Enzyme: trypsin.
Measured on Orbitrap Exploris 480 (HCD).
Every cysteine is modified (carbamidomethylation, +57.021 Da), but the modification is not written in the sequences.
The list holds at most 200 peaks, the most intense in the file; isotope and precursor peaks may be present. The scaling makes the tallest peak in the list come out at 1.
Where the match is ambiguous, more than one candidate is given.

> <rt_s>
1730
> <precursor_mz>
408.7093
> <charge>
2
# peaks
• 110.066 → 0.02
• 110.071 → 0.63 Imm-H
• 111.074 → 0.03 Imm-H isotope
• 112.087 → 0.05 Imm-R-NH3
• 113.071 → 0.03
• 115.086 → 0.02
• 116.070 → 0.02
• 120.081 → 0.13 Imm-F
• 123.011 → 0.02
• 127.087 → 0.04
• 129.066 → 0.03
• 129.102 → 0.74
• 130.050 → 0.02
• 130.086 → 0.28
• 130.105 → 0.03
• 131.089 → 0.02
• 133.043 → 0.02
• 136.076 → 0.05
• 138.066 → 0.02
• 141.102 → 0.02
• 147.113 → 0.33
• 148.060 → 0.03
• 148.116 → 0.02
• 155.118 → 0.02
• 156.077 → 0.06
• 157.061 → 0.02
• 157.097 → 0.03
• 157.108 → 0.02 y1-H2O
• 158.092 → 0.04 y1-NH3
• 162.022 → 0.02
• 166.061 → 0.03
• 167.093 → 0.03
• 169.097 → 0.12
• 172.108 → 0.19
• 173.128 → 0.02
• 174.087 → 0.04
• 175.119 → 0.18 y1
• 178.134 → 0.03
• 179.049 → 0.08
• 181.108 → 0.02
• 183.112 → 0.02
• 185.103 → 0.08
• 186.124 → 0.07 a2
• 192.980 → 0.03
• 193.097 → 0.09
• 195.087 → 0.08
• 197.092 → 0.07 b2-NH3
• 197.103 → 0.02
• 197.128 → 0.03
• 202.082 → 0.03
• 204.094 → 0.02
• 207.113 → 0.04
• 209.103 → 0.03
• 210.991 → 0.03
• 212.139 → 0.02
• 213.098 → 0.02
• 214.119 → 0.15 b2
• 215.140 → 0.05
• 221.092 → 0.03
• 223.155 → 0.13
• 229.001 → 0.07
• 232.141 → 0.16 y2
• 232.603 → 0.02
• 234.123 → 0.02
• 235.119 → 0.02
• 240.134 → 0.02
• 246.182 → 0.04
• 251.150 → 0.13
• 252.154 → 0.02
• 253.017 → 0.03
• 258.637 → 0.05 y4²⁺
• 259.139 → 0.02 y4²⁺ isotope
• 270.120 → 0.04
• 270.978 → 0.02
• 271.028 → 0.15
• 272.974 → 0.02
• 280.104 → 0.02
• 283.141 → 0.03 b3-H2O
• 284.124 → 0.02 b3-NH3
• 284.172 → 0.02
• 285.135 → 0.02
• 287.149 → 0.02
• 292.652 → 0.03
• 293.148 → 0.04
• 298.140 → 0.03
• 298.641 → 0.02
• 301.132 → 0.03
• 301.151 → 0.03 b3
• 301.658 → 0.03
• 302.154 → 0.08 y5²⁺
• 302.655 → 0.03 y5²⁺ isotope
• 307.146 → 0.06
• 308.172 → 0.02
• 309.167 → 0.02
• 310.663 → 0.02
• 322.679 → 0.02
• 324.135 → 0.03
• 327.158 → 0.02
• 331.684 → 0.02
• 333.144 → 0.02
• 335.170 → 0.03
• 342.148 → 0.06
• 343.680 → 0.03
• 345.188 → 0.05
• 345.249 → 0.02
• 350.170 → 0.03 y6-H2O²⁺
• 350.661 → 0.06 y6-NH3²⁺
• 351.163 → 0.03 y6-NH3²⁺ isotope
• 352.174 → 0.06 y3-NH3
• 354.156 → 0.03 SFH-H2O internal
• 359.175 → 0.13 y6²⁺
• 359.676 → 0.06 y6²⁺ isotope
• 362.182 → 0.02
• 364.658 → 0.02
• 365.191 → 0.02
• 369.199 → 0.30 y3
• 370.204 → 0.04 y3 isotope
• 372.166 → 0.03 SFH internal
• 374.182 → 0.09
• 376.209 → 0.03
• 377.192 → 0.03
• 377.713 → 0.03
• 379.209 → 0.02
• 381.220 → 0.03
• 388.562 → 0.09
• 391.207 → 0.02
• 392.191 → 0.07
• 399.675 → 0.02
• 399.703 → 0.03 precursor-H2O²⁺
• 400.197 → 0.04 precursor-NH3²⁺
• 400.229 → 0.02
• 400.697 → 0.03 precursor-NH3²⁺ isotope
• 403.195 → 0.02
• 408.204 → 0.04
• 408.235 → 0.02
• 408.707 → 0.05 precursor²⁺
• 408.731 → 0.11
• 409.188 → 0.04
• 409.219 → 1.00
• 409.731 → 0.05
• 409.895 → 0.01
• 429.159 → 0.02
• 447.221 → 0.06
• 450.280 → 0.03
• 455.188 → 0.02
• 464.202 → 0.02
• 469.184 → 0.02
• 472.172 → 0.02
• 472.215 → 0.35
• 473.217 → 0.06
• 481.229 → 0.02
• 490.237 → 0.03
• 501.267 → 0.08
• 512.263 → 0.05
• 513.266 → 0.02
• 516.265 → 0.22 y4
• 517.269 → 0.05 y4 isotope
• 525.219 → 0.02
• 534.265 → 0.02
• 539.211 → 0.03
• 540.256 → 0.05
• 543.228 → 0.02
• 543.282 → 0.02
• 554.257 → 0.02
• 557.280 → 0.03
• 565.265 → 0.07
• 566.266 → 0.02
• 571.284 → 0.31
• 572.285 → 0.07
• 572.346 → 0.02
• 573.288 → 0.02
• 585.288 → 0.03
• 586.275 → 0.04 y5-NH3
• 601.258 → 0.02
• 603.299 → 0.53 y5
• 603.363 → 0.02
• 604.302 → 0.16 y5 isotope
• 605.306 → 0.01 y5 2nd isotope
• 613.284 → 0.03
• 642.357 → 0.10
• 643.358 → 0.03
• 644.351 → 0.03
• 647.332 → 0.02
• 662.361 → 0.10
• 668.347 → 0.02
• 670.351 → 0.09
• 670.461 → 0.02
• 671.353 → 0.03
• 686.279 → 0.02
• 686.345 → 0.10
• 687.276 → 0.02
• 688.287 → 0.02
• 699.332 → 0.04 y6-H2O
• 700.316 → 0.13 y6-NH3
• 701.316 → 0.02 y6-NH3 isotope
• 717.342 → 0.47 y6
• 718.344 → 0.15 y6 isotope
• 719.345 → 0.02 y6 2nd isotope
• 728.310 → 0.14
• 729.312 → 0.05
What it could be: {"VNSFHGR": "very strong, 99%"}
Elemental formula: C35H53N13O10 | Monoisotopic mass: 815.4038 Da | Intensity explained: 35% | Bonds covered: 6 of 6 | Peptide ends: one end was not made by the enzyme | Order not shown by the fragments: none